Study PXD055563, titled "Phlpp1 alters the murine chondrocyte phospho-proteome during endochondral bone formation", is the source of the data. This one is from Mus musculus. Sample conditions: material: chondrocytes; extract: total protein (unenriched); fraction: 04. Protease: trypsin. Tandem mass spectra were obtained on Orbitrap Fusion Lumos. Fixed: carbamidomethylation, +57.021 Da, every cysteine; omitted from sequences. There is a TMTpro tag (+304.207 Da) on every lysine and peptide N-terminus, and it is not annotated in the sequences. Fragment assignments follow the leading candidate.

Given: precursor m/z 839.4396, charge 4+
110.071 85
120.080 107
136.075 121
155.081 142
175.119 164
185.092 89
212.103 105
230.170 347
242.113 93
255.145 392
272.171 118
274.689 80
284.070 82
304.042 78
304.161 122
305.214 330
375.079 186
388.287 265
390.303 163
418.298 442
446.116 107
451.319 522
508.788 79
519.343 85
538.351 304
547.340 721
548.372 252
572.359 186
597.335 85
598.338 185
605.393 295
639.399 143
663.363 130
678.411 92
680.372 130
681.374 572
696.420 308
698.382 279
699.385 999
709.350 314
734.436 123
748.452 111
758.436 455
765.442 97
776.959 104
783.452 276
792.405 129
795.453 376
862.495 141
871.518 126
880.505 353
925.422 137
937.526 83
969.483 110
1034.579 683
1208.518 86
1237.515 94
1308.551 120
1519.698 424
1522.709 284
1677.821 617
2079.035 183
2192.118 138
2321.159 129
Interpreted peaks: 242.113 -> GPS internal; 305.214 -> intact tag; 390.303 -> a1; 418.298 -> b1; 451.319 -> y1; 508.788 -> y8-H2O²⁺; 519.343 -> a2; 538.351 -> y2; 547.340 -> b2; 639.399 -> y3; 663.363 -> DKD internal; 678.411 -> y4-H2O; 696.420 -> y4; 758.436 -> b4; 765.442 -> y5-H2O; 783.452 -> y5; 792.405 -> DEDK internal; 862.495 -> y6-H2O; 871.518 -> b5; 880.505 -> y6; 937.526 -> y7; 1034.579 -> y8; 2079.035 -> b13; 2192.118 -> b14; 2321.159 -> b15
Peptide call: LEPNLGEDDEDKDLEPGPSGTSK
Posterior probability: 0.99
Alternatives: none in contention
Molecular formula: C125[13C]21H235N29[15N]6O53; Precursor error: -0.1 ppm; Share of listed intensity explained: 42%; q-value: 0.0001; Protein match: Symplekin (Sympk, Q80X82); Residues: 362-384; Organism: Mus musculus; Precursor neutral mass: 3353.729 Da